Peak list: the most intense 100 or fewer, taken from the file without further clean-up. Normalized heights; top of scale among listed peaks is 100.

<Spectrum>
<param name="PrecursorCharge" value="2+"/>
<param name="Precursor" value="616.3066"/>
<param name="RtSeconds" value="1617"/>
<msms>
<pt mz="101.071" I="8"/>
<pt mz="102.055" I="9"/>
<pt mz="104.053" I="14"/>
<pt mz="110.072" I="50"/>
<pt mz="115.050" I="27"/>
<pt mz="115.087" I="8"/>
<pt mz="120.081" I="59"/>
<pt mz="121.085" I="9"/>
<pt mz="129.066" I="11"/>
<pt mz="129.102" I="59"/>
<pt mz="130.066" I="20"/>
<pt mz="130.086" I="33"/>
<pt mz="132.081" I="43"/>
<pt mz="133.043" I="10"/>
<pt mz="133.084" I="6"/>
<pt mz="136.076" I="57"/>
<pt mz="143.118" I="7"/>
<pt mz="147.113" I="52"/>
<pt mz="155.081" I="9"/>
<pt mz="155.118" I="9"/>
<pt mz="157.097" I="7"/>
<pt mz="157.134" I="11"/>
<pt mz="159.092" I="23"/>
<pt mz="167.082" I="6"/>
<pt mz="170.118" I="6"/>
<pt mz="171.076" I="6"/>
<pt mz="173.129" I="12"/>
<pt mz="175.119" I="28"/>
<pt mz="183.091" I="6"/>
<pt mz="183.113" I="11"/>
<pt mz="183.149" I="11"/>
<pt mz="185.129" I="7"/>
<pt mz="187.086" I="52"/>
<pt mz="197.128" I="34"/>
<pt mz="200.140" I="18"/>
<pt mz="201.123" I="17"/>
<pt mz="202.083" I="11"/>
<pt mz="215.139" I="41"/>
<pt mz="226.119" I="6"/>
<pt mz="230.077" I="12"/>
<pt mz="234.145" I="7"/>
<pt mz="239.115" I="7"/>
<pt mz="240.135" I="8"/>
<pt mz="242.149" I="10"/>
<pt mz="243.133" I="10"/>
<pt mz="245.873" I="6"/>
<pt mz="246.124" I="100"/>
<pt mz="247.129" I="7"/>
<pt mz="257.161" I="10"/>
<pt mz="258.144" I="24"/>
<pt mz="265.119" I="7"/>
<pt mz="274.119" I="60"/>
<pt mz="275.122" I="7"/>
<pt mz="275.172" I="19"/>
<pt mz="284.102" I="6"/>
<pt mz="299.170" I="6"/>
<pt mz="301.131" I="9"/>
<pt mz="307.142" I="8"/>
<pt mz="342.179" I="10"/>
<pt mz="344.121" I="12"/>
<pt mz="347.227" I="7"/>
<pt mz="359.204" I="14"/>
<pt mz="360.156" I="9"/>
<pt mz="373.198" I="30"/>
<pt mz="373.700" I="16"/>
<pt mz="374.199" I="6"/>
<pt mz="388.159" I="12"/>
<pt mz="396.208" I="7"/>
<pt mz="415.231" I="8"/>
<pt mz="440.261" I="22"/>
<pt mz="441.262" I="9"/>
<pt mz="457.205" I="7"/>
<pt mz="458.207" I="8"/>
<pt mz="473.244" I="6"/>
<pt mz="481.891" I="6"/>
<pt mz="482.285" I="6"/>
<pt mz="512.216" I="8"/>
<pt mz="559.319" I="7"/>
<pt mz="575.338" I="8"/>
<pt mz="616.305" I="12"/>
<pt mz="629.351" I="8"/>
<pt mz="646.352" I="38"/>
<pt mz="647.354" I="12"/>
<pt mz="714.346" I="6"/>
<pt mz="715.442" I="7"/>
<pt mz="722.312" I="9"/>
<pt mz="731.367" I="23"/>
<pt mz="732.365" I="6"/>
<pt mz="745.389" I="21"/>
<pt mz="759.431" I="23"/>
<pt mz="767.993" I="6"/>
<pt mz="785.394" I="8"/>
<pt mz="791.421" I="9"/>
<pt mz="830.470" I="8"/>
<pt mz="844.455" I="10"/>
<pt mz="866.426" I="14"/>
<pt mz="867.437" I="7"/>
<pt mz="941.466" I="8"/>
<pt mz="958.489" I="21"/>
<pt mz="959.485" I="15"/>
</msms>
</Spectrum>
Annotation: 147.113 is y1, 275.172 is y2, 731.367 is y6, 844.455 is y7, 958.489 is y8, 274.119 is b2, 388.159 is b3, 129.102 is y1-H2O, 130.086 is y1-NH3, 257.161 is y2-H2O, 258.144 is y2-NH3, 714.346 is y6-NH3, 941.466 is y8-NH3, 246.124 is a2, 616.305 is precursor 2+, 342.179 is int. NIN, 344.121 is int. NDN, 457.205 is int. NIND, 101.071 is immonium Q, 159.092 is immonium W, 247.129 is a2 M+1, 275.122 is b2 M+1, 732.365 is y6 M+1, 959.485 is y8 M+1
Putative IDs:
#1 SWNINDNIQK: 99%
PTMs: none
Calculated monoisotopic mass: 1230.5993 Da
Explained intensity: 34%
Bond coverage: 5 of 9
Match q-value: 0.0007
From protein: Coagulation factor VIII (LOC106604360, A0ABM3ES80)
Measured neutral mass: 1230.599 Da

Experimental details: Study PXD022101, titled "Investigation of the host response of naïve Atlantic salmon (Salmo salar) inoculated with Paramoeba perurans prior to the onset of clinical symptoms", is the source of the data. Sample organism: Salmo salar. Experimental condition: material: blood serum. Protease: trypsin. Fragmentation was carried out by HCD, with Q Exactive as the instrument.